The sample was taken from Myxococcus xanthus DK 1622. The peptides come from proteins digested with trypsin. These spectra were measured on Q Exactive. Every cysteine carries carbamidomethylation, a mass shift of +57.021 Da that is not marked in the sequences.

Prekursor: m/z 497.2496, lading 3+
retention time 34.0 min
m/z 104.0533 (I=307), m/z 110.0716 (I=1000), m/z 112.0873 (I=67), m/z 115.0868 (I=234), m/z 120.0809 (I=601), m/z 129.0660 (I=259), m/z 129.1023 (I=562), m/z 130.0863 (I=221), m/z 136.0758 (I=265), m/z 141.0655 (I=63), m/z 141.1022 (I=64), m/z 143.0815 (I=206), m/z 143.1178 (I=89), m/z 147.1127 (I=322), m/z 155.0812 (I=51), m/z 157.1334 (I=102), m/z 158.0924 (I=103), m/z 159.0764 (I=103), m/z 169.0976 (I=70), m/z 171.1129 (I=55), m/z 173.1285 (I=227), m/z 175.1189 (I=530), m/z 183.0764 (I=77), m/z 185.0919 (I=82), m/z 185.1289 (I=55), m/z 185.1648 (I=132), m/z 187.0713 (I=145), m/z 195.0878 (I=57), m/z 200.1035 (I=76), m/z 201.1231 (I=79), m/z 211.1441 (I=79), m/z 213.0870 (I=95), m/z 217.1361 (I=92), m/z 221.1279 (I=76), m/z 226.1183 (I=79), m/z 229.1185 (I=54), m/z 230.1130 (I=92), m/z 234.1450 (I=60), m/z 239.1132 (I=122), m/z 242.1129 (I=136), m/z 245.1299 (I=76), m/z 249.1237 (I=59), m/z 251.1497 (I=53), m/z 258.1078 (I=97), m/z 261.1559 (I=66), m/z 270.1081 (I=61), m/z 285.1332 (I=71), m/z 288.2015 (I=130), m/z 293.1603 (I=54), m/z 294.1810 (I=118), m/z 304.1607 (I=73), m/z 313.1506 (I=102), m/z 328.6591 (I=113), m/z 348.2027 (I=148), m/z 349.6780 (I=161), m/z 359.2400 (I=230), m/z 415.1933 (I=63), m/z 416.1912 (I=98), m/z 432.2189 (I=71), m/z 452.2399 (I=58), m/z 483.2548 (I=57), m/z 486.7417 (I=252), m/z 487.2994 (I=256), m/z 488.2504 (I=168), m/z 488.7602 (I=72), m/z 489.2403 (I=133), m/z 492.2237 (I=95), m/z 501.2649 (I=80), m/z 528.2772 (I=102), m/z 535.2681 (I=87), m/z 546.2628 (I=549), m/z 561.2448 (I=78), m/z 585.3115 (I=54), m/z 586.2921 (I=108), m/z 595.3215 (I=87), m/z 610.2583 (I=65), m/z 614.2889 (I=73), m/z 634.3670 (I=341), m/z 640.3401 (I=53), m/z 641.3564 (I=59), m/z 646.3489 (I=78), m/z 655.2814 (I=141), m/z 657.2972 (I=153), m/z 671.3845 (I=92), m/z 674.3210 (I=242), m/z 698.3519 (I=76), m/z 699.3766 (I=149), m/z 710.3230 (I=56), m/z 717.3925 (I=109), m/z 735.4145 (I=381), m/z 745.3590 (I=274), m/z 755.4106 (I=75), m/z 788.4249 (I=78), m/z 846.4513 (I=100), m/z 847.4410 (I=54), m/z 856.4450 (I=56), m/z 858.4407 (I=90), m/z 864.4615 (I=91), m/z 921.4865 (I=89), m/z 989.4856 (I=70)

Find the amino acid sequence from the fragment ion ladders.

The neutral mass of the precursor (m/z 497.2496, 3+) is 1488.727 Da.

y series, read from the C-terminus, starting from water plus a proton (19.018):
y1 175.1189: +156.1011 = R
y2 304.1607: +129.0418 = E
y? 432.2189: +128.0582 = a gap that could be Q, or A + G
y? 489.2403: +57.0214 = G
y? 546.2628: +57.0225 = G
y? 674.3210: +128.0582 = Q
y? 745.3590: +71.0380 = A
y? 858.4407: +113.0817 = L/I
y? 989.4856: +131.0449 = M
MH+ minus the last y ion: 500.25 = a gap that this step does not resolve

b ladder from the N-terminus, baseline proton = 1.007:
b2 143.0815: +142.0742 = tentatively A + A
b3 230.1130: +87.0315 = S
b? 501.2649: +271.1519 = a gap that this step does not resolve

Sequence with mass gaps: (142.0742 Da)S(271.1519 Da)MLAQGG(128.0582 Da)ER. L stands for leucine or isoleucine, which have the same mass.

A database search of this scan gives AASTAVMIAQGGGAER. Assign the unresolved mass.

142.0742 = AA (calculated 142.074)
271.1519 = TAV (calculated 271.153)
128.0582 = GA (calculated 128.059)
Total: 1488.735 Da calculated, 1488.727 Da from the precursor.

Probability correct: 90%
Ion assignments: imm M at 104.0533; imm R-NH3 at 112.0873; a2 at 115.0868; b2 at 143.0815; y1-NH3 at 158.0924; y1 at 175.1189; b3 at 230.1130; int. GAE at 258.1078; y2 at 304.1607; b4-H2O at 313.1506; y7-H2O²⁺ at 328.6591; y4-NH3 at 415.1933; y4 at 432.2189; b6-H2O at 483.2548; y5 at 489.2403; b6 at 501.2649; y6 at 546.2628; y7-NH3 at 657.2972; y7 at 674.3210; y8 at 745.3590; y9 at 858.4407; y10 at 989.4856